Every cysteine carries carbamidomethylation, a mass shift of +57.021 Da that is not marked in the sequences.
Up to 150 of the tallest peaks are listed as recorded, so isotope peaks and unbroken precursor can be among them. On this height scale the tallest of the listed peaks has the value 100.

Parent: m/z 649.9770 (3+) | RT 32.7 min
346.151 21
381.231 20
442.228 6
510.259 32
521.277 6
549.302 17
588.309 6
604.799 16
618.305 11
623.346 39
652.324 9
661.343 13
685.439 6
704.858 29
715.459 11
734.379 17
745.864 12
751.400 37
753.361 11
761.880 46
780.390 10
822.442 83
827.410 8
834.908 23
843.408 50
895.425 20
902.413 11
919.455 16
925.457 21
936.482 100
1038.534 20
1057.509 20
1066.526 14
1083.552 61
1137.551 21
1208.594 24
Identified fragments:
m/z 780.39: y6
m/z 895.43: y7 +D
m/z 1137.55: y9 +NK
m/z 1208.59: y10 +A
m/z 604.80: y10^2+
m/z 661.34: y11^2+ +L
m/z 704.86: y12^2+ +S
m/z 761.88: y13^2+ +N
m/z 843.41: y14^2+ +Y
m/z 753.36: y13-17^2+
ID: DFYNSLANKDQEQFTK, 0.99
Mods: none
Elemental formula: C86H126N22O30
Monoisotopic mass: 1946.9010 Da
Explained intensity: 28%
Cleavages seen: 8 of 15
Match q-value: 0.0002

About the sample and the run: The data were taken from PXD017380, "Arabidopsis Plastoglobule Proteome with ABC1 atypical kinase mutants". The sample analysed here came from Arabidopsis thaliana. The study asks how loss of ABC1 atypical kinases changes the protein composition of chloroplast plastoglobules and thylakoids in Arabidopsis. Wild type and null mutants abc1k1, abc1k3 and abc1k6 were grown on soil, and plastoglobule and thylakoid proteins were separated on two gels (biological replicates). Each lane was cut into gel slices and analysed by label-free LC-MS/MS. Experimental condition: strain: Col-0; time: 2.5 weeks growth; medium: soil, 16 hour photoperiod. Protease for the digest: trypsin. Instrument of acquisition: Q Exactive.